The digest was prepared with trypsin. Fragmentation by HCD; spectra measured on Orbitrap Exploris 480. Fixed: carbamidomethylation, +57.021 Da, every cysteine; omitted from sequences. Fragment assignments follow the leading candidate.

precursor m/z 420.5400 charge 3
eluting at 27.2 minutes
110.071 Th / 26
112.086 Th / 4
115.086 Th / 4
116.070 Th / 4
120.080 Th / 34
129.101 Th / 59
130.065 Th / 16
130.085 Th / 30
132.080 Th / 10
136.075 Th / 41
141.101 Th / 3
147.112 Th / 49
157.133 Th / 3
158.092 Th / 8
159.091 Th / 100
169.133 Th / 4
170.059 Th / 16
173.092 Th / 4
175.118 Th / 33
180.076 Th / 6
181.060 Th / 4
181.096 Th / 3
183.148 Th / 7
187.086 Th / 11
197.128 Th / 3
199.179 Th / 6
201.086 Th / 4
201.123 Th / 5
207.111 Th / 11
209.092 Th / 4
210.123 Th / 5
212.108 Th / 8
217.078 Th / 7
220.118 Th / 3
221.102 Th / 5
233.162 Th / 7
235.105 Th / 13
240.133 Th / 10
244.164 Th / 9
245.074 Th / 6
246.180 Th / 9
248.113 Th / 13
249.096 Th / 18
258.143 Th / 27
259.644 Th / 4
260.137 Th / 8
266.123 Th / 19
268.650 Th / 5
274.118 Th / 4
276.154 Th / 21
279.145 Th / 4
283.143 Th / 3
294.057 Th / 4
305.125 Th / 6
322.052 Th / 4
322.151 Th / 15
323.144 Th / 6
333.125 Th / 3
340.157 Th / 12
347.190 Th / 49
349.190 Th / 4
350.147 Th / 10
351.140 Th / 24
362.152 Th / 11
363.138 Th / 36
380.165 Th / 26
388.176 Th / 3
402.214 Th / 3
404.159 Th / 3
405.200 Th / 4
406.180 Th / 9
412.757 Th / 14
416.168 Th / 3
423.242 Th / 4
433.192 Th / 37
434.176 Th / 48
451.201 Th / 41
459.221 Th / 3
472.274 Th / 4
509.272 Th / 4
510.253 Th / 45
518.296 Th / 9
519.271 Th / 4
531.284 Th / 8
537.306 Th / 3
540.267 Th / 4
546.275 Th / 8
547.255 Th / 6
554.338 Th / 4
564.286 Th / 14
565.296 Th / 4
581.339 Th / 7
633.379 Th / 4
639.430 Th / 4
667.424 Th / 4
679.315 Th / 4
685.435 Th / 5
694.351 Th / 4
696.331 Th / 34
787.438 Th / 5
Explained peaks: 147.11 is y1 +K | 276.15 is y2 +E | 347.19 is y3 +A | 510.25 is y4 +Y | 696.33 is y5 +W | 266.12 is b2 +QH | 380.17 is b3 +N | 451.20 is b4 +A | 564.29 is b5 +I | 129.10 is y1-18 | 130.09 is y1-17 | 258.14 is y2-18 | 130.07 is y2-17(2+) | 340.16 is y5-17(2+) | 248.11 is b2-18 | 249.10 is b2-17 | 362.15 is b3-18 | 363.14 is b3-17 | 433.19 is b4-18 | 434.18 is b4-17 | 546.28 is b5-18 | 547.26 is b5-17 | 173.09 is AE-28 internal | 201.09 is AE internal | 207.11 is YA-28 internal | 235.11 is YA internal | 322.15 is WY-28 internal | 323.14 is HNA internal | 350.15 is WY internal | 110.07 is Imm-H | 136.08 is Imm-Y | 159.09 is Imm-W
First choice: QHNAIWYAEK, secure
PTMs: none; Share of listed intensity explained: 66%; Cleavages seen: 8 of 9; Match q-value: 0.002; Order taken from the database: Q1-H2